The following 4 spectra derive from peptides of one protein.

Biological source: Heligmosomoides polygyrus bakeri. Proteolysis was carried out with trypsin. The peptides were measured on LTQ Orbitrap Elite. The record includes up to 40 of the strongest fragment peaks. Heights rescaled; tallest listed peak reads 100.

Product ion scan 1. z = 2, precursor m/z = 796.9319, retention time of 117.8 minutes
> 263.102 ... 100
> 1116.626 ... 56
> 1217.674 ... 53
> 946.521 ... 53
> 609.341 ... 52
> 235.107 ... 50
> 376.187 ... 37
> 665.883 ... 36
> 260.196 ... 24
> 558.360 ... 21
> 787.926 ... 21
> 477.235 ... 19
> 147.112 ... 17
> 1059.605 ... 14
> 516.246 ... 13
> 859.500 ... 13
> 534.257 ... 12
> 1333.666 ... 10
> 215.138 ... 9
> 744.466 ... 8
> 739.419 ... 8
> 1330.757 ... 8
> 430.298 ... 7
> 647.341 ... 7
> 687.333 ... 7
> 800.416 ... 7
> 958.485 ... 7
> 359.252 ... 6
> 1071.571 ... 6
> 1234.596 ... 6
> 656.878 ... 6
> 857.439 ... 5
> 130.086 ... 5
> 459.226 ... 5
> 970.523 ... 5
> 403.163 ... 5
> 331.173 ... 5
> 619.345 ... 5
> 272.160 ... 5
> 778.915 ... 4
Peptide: DFLTGLSDADKAVLK, 0.99
Fragment ions:
> 263.102 ... 100 <b(2)>
> 1116.626 ... 56 <y(11)>
> 1217.674 ... 53 <y(12)>
> 946.521 ... 53 <y(9)>
> 609.341 ... 52 <y(12) 2+>
> 235.107 ... 50 <a(2)>
> 376.187 ... 37 <b(3)>
> 665.883 ... 36 <y(13) 2+>
> 260.196 ... 24 <y(2)>
> 558.360 ... 21 <unassigned>
> 787.926 ... 21 <p-H2O 2+>
> 477.235 ... 19 <b(4)>
> 147.112 ... 17 <y(1)>
> 1059.605 ... 14 <y(10)>
> 516.246 ... 13 <b(5)-H2O>
> 859.500 ... 13 <unassigned>
> 534.257 ... 12 <b(5)>
> 1333.666 ... 10 <b(13)>
> 215.138 ... 9 <int. LT>
> 744.466 ... 8 <y(7)>
> 739.419 ... 8 <y(14) 2+>
> 1330.757 ... 8 <y(13)>
> 430.298 ... 7 <y(4)>
> 647.341 ... 7 <b(6)>
> 687.333 ... 7 <unassigned>
> 800.416 ... 7 <unassigned>
> 958.485 ... 7 <unassigned>
> 359.252 ... 6 <unassigned>
> 1071.571 ... 6 <unassigned>
> 1234.596 ... 6 <b(12)>
> 656.878 ... 6 <y(13)-H2O 2+>
> 857.439 ... 5 <unassigned>
> 130.086 ... 5 <y(1)-NH3>
> 459.226 ... 5 <b(4)-H2O>
> 970.523 ... 5 <unassigned>
> 403.163 ... 5 <unassigned>
> 331.173 ... 5 <unassigned>
> 619.345 ... 5 <a(6)>
> 272.160 ... 5 <int. LTG>
> 778.915 ... 4 <unassigned>

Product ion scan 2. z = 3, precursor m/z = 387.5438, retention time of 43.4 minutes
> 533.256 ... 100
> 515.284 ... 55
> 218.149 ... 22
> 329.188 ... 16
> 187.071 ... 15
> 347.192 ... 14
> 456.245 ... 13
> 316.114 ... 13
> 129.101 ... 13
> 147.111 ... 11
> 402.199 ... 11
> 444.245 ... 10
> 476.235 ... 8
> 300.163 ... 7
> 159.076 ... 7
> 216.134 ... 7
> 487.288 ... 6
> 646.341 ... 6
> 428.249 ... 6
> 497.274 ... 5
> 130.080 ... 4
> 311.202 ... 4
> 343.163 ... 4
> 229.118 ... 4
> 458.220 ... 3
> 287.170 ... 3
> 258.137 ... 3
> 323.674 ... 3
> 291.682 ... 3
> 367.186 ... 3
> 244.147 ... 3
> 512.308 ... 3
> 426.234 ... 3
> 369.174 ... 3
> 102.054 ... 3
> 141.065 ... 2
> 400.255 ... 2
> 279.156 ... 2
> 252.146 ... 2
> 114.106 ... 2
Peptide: SKIDALGEEAK, 0.99
Fragment ions:
> 533.256 ... 100 <y(5)>
> 515.284 ... 55 <b(5)>
> 218.149 ... 22 <y(2)>
> 329.188 ... 16 <unassigned>
> 187.071 ... 15 <int. DA>
> 347.192 ... 14 <y(3)>
> 456.245 ... 13 <unassigned>
> 316.114 ... 13 <int. GEE>
> 129.101 ... 13 <y(1)-H2O>
> 147.111 ... 11 <y(1)>
> 402.199 ... 11 <unassigned>
> 444.245 ... 10 <b(4)>
> 476.235 ... 8 <y(4)>
> 300.163 ... 7 <unassigned>
> 159.076 ... 7 <int. DA-CO>
> 216.134 ... 7 <b(2)>
> 487.288 ... 6 <a(5)>
> 646.341 ... 6 <y(6)>
> 428.249 ... 6 <int. KIDA>
> 497.274 ... 5 <b(5)-H2O>
> 130.080 ... 4 <unassigned>
> 311.202 ... 4 <unassigned>
> 343.163 ... 4 <unassigned>
> 229.118 ... 4 <int. ID>
> 458.220 ... 3 <y(4)-H2O>
> 287.170 ... 3 <unassigned>
> 258.137 ... 3 <unassigned>
> 323.674 ... 3 <y(6) 2+>
> 291.682 ... 3 <unassigned>
> 367.186 ... 3 <unassigned>
> 244.147 ... 3 <unassigned>
> 512.308 ... 3 <unassigned>
> 426.234 ... 3 <b(4)-H2O>
> 369.174 ... 3 <unassigned>
> 102.054 ... 3 <immonium E>
> 141.065 ... 2 <unassigned>
> 400.255 ... 2 <unassigned>
> 279.156 ... 2 <unassigned>
> 252.146 ... 2 <unassigned>
> 114.106 ... 2 <unassigned>

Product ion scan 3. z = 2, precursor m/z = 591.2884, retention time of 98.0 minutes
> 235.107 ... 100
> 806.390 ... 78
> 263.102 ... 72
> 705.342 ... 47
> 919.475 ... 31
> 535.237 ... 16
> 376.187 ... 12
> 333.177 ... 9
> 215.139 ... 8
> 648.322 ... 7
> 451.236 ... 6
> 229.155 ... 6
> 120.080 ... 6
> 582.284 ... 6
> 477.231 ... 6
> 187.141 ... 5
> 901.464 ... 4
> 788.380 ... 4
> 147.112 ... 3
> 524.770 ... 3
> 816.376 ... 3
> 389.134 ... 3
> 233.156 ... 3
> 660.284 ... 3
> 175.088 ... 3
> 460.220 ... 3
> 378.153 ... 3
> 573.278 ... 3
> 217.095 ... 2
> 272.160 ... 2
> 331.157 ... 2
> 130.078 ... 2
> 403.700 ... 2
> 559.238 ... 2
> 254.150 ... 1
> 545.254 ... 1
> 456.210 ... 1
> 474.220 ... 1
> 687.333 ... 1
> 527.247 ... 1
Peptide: DFLTGLSDADK, 0.99
Fragment ions:
> 235.107 ... 100 <a(2)>
> 806.390 ... 78 <y(8)>
> 263.102 ... 72 <b(2)>
> 705.342 ... 47 <y(7)>
> 919.475 ... 31 <y(9)>
> 535.237 ... 16 <y(5)>
> 376.187 ... 12 <b(3)>
> 333.177 ... 9 <y(3)>
> 215.139 ... 8 <int. LT>
> 648.322 ... 7 <y(6)>
> 451.236 ... 6 <y(9)-H2O 2+>
> 229.155 ... 6 <unassigned>
> 120.080 ... 6 <immonium F>
> 582.284 ... 6 <p-H2O 2+>
> 477.231 ... 6 <b(4)>
> 187.141 ... 5 <unassigned>
> 901.464 ... 4 <y(9)-H2O>
> 788.380 ... 4 <y(8)-H2O>
> 147.112 ... 3 <y(1)>
> 524.770 ... 3 <y(10)-H2O 2+>
> 816.376 ... 3 <unassigned>
> 389.134 ... 3 <int. SDAD>
> 233.156 ... 3 <unassigned>
> 660.284 ... 3 <unassigned>
> 175.088 ... 3 <unassigned>
> 460.220 ... 3 <unassigned>
> 378.153 ... 3 <unassigned>
> 573.278 ... 3 <unassigned>
> 217.095 ... 2 <unassigned>
> 272.160 ... 2 <int. LTG>
> 331.157 ... 2 <unassigned>
> 130.078 ... 2 <unassigned>
> 403.700 ... 2 <y(8) 2+>
> 559.238 ... 2 <unassigned>
> 254.150 ... 1 <int. LTG-H2O>
> 545.254 ... 1 <unassigned>
> 456.210 ... 1 <unassigned>
> 474.220 ... 1 <unassigned>
> 687.333 ... 1 <y(7)-H2O>
> 527.247 ... 1 <unassigned>

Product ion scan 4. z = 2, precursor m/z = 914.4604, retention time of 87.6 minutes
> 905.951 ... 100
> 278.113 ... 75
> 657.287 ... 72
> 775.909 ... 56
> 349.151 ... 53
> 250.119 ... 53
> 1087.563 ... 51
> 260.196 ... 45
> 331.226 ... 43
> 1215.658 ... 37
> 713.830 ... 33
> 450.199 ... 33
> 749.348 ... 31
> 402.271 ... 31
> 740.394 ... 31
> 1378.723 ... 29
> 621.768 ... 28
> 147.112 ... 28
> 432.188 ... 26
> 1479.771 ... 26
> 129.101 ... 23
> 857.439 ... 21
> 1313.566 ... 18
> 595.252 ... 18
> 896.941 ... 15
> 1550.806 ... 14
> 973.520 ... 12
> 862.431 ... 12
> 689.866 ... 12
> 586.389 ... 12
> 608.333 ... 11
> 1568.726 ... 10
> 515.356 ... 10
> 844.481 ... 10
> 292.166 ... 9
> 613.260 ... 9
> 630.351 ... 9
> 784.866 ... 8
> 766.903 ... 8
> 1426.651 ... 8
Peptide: NYATYKNEEEALAALK, 0.99
Fragment ions:
> 905.951 ... 100 <p-NH3 2+>
> 278.113 ... 75 <b(2)>
> 657.287 ... 72 <b(11) 2+>
> 775.909 ... 56 <y(14) 2+>
> 349.151 ... 53 <b(3)>
> 250.119 ... 53 <a(2)>
> 1087.563 ... 51 <y(10)>
> 260.196 ... 45 <y(2)>
> 331.226 ... 43 <unassigned>
> 1215.658 ... 37 <y(11)>
> 713.830 ... 33 <b(12) 2+>
> 450.199 ... 33 <b(4)>
> 749.348 ... 31 <b(13) 2+>
> 402.271 ... 31 <y(4)>
> 740.394 ... 31 <y(13) 2+>
> 1378.723 ... 29 <y(12)>
> 621.768 ... 28 <b(10) 2+>
> 147.112 ... 28 <y(1)>
> 432.188 ... 26 <b(4)-H2O>
> 1479.771 ... 26 <y(13)>
> 129.101 ... 23 <y(1)-H2O>
> 857.439 ... 21 <y(15) 2+>
> 1313.566 ... 18 <b(11)>
> 595.252 ... 18 <b(5)-H2O>
> 896.941 ... 15 <unassigned>
> 1550.806 ... 14 <y(14)>
> 973.520 ... 12 <y(9)>
> 862.431 ... 12 <unassigned>
> 689.866 ... 12 <y(12) 2+>
> 586.389 ... 12 <y(6)>
> 608.333 ... 11 <y(11) 2+>
> 1568.726 ... 10 <b(14)>
> 515.356 ... 10 <y(5)>
> 844.481 ... 10 <y(8)>
> 292.166 ... 9 <int. YK>
> 613.260 ... 9 <b(5)>
> 630.351 ... 9 <unassigned>
> 784.866 ... 8 <b(14) 2+>
> 766.903 ... 8 <y(14)-H2O 2+>
> 1426.651 ... 8 <b(12)>

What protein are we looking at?
Fatty-acid and retinol-binding protein 1 (HPBE_LOCUS23575, A0A183GLK6).

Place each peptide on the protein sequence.
DFLTGLSDADK (40-50), DFLTGLSDADKAVLK (40-54), NYATYKNEEEALAALK (59-74), SKIDALGEEAK (93-103).

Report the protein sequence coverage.
Coverage 23% (42/180 residues).